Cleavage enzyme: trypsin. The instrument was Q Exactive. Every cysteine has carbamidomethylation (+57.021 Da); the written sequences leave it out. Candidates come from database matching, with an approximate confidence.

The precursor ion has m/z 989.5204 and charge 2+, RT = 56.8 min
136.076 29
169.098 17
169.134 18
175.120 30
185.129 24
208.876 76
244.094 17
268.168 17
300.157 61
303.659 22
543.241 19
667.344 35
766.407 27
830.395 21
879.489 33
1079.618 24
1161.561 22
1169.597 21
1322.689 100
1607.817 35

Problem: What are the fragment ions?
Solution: 136.076 Imm-Y | 175.120 y1 | 185.129 internal-IA | 244.094 internal-NE | 300.157 b3 | 543.241 b6 | 667.344 y5 | 766.407 y6 | 879.489 y7 | 1079.618 y9 | 1322.689 y11 | 1607.817 y14

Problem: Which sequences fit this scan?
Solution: ADIAGDINESLIVELYSR - 0.99

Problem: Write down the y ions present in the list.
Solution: y1, y5, y6, y7, y9, y11 and y14.